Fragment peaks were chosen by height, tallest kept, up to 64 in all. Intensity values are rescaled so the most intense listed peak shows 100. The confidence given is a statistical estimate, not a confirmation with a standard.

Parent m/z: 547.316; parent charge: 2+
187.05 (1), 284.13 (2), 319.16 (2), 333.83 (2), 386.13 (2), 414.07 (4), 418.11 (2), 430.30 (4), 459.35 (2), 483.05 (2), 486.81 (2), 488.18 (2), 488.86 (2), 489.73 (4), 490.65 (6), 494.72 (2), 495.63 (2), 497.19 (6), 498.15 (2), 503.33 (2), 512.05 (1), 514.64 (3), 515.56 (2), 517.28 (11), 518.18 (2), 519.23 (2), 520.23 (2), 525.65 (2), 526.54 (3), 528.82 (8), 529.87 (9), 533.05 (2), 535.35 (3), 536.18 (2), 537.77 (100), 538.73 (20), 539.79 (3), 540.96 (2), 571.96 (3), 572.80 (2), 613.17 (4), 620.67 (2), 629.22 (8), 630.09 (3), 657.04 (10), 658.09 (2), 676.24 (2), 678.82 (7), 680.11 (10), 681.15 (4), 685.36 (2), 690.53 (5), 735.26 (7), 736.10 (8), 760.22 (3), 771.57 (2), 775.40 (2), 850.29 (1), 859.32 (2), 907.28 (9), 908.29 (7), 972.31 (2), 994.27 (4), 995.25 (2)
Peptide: VSGGLYVVTAK - 0.99
Mods: none | Share of listed intensity explained: 16% | Backbone bonds with an ion: 4 of 10 | Organism: Ceratopteris richardii | Observed mass: 1092.617 Da
Assignments:
517.28	y5
680.11	y6
907.28	y9
994.27	y10
414.07	b5
518.18	y5 iso1
681.15	y6 iso1
908.29	y9 iso1
995.25	y10 iso1

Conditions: This one is from Ceratopteris richardii. Sample details: run type: fraction series; material: frond extract; extract: native extract, size exclusion chromatography. Proteins were proteolysed with trypsin. Note that the instrument was Orbitrap Fusion. Fragment tolerance: 0.5 m/z.